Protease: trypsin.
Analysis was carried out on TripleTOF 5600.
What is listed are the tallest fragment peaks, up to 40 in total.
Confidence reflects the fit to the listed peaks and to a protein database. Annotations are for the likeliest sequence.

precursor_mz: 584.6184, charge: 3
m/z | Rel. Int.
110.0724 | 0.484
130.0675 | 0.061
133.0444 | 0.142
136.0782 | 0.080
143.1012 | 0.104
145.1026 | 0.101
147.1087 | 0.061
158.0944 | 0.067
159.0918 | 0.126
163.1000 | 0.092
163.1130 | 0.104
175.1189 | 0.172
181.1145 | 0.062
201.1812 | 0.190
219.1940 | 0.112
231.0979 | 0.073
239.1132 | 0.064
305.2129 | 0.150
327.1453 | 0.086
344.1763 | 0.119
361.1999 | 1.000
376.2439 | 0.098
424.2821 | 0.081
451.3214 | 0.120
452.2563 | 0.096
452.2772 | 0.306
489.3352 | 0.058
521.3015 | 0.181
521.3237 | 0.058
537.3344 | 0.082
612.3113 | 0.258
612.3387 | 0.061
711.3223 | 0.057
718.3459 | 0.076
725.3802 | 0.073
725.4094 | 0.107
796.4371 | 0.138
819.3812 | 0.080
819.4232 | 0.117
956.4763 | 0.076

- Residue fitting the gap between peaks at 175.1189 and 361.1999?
  Taking the difference yields 186.0810, in agreement with tryptophan (W), residue mass 186.0793.

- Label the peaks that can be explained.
  110.0724 [imm H]; 133.0444 [imm C(cam)]; 158.0944 [y1-NH3+]; 159.0918 [imm W]; 175.1189 [y1+]; 231.0979 [internal TE]; 239.1132 [internal HT]; 305.2129 [tag ion]; 344.1763 [y2-NH3+]; 361.1999 [y2+]; 424.2821 [a1+]; 452.2772 [b1+]; 612.3113 [b2+]; 718.3459 [y5+]; 725.4094 [b3+]; 796.4371 [b4+]; 956.4763 [y7+]

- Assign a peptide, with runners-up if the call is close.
  [iTRAQ8plex]-FC[Carbamidomethyl]IAHTELDWR, 99%

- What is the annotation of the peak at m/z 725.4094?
  The peak at m/z 725.4094 is the ion b3+, which here means the first 3 residues (FCI), charge 1+.

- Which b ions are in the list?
  b1, b2, b3 and b4.

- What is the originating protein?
  Purple acid phosphatase (Ahy_A03g011025, A0A445DPC3), residues 409 to 419; the same sequence is also encoded elsewhere (other genes: 1).